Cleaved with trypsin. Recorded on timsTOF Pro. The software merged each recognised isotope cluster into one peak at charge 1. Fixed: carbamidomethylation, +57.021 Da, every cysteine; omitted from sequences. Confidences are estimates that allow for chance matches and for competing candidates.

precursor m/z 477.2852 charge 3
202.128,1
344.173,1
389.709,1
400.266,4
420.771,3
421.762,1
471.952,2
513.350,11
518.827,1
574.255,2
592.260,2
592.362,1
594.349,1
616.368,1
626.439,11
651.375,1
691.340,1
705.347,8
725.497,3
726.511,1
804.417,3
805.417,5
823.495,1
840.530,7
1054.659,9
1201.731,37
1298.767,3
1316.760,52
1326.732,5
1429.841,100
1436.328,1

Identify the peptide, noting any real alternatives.
LDFK(hib)DVLLRPK 0.90

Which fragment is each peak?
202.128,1 [unknown]
344.173,1 [b5-18^2+]
389.709,1 [unknown]
400.266,4 [y3]
420.771,3 [y7^2+]
421.762,1 [unknown]
471.952,2 [unknown]
513.350,11 [y4]
518.827,1 [y8-18^2+]
574.255,2 [unknown]
592.260,2 [int. DFK(hib)D]
592.362,1 [y9-18^2+]
594.349,1 [unknown]
616.368,1 [unknown]
626.439,11 [y5]
651.375,1 [unknown]
691.340,1 [unknown]
705.347,8 [b5]
725.497,3 [y6]
726.511,1 [unknown]
804.417,3 [b6]
805.417,5 [unknown]
823.495,1 [y7-17]
840.530,7 [y7]
1054.659,9 [y8]
1201.731,37 [y9]
1298.767,3 [unknown]
1316.760,52 [y10]
1326.732,5 [unknown]
1429.841,100 [prec]
1436.328,1 [unknown]